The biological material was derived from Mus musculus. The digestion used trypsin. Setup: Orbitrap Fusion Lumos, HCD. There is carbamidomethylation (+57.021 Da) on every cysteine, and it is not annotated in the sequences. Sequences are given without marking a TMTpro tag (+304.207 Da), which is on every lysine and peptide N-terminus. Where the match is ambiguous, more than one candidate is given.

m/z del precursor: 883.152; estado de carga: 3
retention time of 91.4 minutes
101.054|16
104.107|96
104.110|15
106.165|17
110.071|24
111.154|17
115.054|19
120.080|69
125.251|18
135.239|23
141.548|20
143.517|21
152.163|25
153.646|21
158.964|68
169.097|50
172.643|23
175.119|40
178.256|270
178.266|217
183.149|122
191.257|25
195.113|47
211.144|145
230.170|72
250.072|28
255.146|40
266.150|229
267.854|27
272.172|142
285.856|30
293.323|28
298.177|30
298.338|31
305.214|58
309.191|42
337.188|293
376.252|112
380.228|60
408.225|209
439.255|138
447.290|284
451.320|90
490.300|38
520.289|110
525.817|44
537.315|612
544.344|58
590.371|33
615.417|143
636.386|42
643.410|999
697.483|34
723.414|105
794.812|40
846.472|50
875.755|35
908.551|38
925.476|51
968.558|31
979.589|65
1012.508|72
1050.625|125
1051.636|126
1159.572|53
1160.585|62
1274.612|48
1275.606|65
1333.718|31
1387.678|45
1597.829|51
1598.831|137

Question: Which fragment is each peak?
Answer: b4 (643.410); y5 (537.315); int(PPAA) (337.188); b2 (447.290); int(PPA) (266.150); int(PPAAA) (408.225); int(PL) (211.144); a4 (615.417); y2 (272.172); int(PLLD) (439.255); b9 13C (1051.636); b9 (1050.625); int(PL-CO) (183.149); b1 (376.252); y5-NH3 (520.289); y7 (723.414); y10 (1012.508); F immonium (120.080); b8 (979.589); y12 13C (1275.606); y11 13C (1160.585); whole tag (305.214); b3 (544.344); y11 (1159.572); y9 (925.476); y15 (1597.829); int(AP) (169.097); y12 (1274.612); int(PP) (195.113); y13 (1387.678); y6 (636.386); y1 (175.119); y2-NH3 (255.146); b7 (908.551)

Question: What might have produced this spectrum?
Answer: AAPVPPAAAPLLDFSSDSVPPAPR
How sure: very high, 99%